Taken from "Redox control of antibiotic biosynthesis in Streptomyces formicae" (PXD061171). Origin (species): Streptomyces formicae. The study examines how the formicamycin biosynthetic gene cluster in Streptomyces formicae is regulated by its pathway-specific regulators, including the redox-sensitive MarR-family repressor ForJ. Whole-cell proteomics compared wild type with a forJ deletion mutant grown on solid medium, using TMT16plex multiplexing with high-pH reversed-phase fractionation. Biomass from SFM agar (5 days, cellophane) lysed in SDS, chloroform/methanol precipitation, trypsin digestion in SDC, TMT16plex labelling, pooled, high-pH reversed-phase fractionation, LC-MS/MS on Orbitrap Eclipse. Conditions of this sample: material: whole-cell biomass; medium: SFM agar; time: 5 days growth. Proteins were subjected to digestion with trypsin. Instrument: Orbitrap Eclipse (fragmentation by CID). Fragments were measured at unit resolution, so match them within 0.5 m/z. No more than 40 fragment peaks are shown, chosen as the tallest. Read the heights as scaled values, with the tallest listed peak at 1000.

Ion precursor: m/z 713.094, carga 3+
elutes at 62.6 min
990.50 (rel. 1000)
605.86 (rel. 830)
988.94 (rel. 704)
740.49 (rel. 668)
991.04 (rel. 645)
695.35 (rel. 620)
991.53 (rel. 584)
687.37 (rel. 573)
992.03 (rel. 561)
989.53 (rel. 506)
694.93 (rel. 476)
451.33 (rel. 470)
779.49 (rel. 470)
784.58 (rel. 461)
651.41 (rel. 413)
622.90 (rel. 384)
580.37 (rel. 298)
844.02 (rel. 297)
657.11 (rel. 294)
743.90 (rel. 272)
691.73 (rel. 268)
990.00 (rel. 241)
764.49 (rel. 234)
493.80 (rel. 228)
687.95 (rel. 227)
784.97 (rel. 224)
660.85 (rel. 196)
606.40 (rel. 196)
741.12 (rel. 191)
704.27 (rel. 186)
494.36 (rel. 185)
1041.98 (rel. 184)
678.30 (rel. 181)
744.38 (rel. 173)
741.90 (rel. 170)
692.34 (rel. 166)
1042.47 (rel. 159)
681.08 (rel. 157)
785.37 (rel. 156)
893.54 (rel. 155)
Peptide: (tmtpro)-SK(tmtpro)YTGVELAEK(tmtpro) - firm
Modifications: a TMTpro tag on the N-terminus, a TMTpro tag on K2 and a TMTpro tag on K11
Formula: C78[13C]21H164N16[15N]6O28
Explained intensity: 26%
Protein: D-3-phosphoglycerate dehydrogenase (KY5_5674, A0A291QGG2)
Position in protein: 137-147
Taxon: Streptomyces formicae
Neutral mass: 2136.260 Da
Annotation: 451.33 [y1], 494.36 [b3²⁺], 580.37 [y2], 622.90 [b6²⁺], 651.41 [y3], 687.37 [b7²⁺], 743.90 [b8²⁺], 764.49 [y4], 779.49 [b9²⁺], 844.02 [b10²⁺], 893.54 [y5]